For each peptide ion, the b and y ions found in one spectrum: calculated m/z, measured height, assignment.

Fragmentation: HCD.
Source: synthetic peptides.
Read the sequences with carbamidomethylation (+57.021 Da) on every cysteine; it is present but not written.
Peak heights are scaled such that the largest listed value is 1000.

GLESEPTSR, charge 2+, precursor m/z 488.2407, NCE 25
Ion at 171.11, int. 540 = b2
Ion at 175.12, int. 20 = y1
Ion at 230.63, int. 140 = y4^2
Ion at 262.15, int. 30 = y2
Ion at 300.16, int. 180 = b3
Ion at 363.20, int. 30 = y3
Ion at 387.19, int. 50 = b4
Ion at 403.19, int. 130 = y7^2
Ion at 459.73, int. 20 = y8^2
Ion at 460.25, int. 1000 = y4
Ion at 516.23, int. 90 = b5
Ion at 589.29, int. 190 = y5
Ion at 676.33, int. 770 = y6
Ion at 805.37, int. 660 = y7

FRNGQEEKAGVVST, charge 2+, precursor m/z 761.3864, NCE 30
Ion at 207.10, int. 170 = y2
Ion at 304.18, int. 130 = b2
Ion at 306.17, int. 70 = y3
Ion at 495.24, int. 200 = b8^2
Ion at 530.76, int. 230 = b9^2
Ion at 559.27, int. 380 = b10^2
Ion at 603.30, int. 170 = b5
Ion at 608.81, int. 1000 = b11^2
Ion at 658.34, int. 860 = b12^2
Ion at 687.85, int. 130 = y13^2
Ion at 701.86, int. 510 = b13^2
Ion at 732.34, int. 380 = b6
Ion at 861.38, int. 540 = b7
Ion at 989.48, int. 390 = b8
Ion at 1060.52, int. 330 = b9
Ion at 1216.61, int. 200 = b11

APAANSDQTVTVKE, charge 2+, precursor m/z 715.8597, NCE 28
Ion at 148.06, int. 30 = y1
Ion at 169.10, int. 440 = b2
Ion at 240.13, int. 520 = b3
Ion at 276.16, int. 1000 = y2
Ion at 311.17, int. 320 = b4
Ion at 375.22, int. 190 = y3
Ion at 425.21, int. 150 = b5
Ion at 476.27, int. 530 = y4
Ion at 512.25, int. 50 = b6
Ion at 560.78, int. 20 = y10^2
Ion at 575.34, int. 80 = y5
Ion at 596.30, int. 20 = y11^2
Ion at 627.27, int. 110 = b7
Ion at 631.81, int. 20 = y12^2
Ion at 642.33, int. 20 = b13^2
Ion at 676.39, int. 90 = y6
Ion at 680.34, int. 950 = y13^2
Ion at 755.33, int. 50 = b8
Ion at 804.45, int. 90 = y7
Ion at 856.38, int. 80 = b9
Ion at 919.47, int. 100 = y8
Ion at 955.45, int. 160 = b10
Ion at 1006.51, int. 200 = y9
Ion at 1056.50, int. 100 = b11
Ion at 1120.55, int. 330 = y10
Ion at 1155.56, int. 130 = b12
Ion at 1191.59, int. 220 = y11
Ion at 1262.62, int. 240 = y12
Ion at 1359.68, int. 20 = y13

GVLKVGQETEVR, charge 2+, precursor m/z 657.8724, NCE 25
Ion at 157.10, int. 60 = b2
Ion at 175.12, int. 60 = y1
Ion at 270.18, int. 120 = b3
Ion at 274.19, int. 180 = y2
Ion at 398.28, int. 120 = b4
Ion at 497.34, int. 430 = b5
Ion at 504.28, int. 60 = y4
Ion at 523.29, int. 420 = y9^2
Ion at 554.37, int. 50 = b6
Ion at 579.83, int. 430 = y10^2
Ion at 629.36, int. 20 = y11^2
Ion at 633.32, int. 60 = y5
Ion at 761.38, int. 70 = y6
Ion at 811.47, int. 40 = b8
Ion at 818.40, int. 1000 = y7
Ion at 917.47, int. 810 = y8
Ion at 1041.56, int. 110 = b10
Ion at 1045.56, int. 210 = y9
Ion at 1140.63, int. 40 = b11
Ion at 1158.65, int. 20 = y10

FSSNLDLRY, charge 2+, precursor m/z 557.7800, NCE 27
Ion at 182.08, int. 50 = y1
Ion at 235.11, int. 390 = b2
Ion at 322.14, int. 10 = b3
Ion at 338.18, int. 100 = y2
Ion at 397.21, int. 10 = y6^2
Ion at 436.18, int. 50 = b4
Ion at 440.73, int. 40 = y7^2
Ion at 451.27, int. 430 = y3
Ion at 467.24, int. 40 = b8^2
Ion at 484.25, int. 30 = y8^2
Ion at 549.27, int. 150 = b5
Ion at 566.29, int. 570 = y4
Ion at 664.29, int. 20 = b6
Ion at 679.38, int. 300 = y5
Ion at 793.42, int. 280 = y6
Ion at 880.45, int. 1000 = y7
Ion at 933.48, int. 20 = b8
Ion at 967.48, int. 520 = y8

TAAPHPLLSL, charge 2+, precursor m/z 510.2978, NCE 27
Ion at 132.10, int. 430 = y1
Ion at 173.09, int. 1000 = b2
Ion at 219.13, int. 910 = y2
Ion at 244.13, int. 250 = b3
Ion at 288.15, int. 10 = b6^2
Ion at 332.22, int. 50 = y3
Ion at 341.18, int. 20 = b4
Ion at 344.69, int. 90 = b7^2
Ion at 401.23, int. 80 = b8^2
Ion at 424.26, int. 30 = y8^2
Ion at 444.75, int. 60 = b9^2
Ion at 478.24, int. 200 = b5
Ion at 542.35, int. 350 = y5
Ion at 575.29, int. 20 = b6
Ion at 679.41, int. 170 = y6
Ion at 688.38, int. 280 = b7
Ion at 776.47, int. 580 = y7
Ion at 801.46, int. 760 = b8
Ion at 847.50, int. 830 = y8
Ion at 888.49, int. 400 = b9
Ion at 918.54, int. 160 = y9

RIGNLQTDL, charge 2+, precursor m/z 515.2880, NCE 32
Ion at 132.10, int. 540 = y1
Ion at 247.13, int. 420 = y2
Ion at 270.19, int. 100 = b2
Ion at 277.67, int. 110 = b5^2
Ion at 327.21, int. 40 = b3
Ion at 348.18, int. 90 = y3
Ion at 392.23, int. 70 = b7^2
Ion at 441.26, int. 830 = b4
Ion at 554.34, int. 830 = b5
Ion at 682.40, int. 1000 = b6
Ion at 783.45, int. 320 = b7
Ion at 898.47, int. 770 = b8